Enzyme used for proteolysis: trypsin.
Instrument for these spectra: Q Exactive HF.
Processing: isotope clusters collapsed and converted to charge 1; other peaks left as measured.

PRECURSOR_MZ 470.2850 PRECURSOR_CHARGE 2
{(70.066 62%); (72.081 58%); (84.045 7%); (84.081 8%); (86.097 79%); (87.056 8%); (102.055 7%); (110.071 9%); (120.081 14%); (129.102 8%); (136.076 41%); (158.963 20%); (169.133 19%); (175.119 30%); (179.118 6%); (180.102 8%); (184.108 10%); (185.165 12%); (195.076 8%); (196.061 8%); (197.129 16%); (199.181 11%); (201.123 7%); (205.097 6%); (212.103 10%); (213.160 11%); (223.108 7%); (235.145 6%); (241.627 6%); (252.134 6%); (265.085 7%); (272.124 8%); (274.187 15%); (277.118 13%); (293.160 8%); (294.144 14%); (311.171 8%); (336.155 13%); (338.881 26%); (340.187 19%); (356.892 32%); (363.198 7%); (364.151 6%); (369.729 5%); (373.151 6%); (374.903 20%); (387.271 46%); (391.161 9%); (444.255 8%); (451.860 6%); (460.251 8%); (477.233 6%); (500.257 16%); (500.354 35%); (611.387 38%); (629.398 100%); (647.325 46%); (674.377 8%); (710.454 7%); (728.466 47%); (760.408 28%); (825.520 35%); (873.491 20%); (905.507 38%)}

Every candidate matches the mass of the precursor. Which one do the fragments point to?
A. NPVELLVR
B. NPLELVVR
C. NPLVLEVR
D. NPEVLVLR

Best fit: A

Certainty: 99%
Peaks accounted for: y1 175.12, y2 274.19, y3 387.27, y4 500.35, y5 629.40, y6 728.47, y7 825.52, b2 212.10, b3 311.17, y5-H2O 611.39, y6-H2O 710.45, b2-NH3 195.08, b3-H2O 293.16, b3-NH3 294.14, a1 87.06, a2 184.11, internal PV-CO 169.13, internal LV-CO 185.17, internal PV 197.13, internal LV 213.16, immonium P 70.07, immonium V 72.08, immonium E-H2O 84.05, immonium L/I 86.10, immonium E 102.06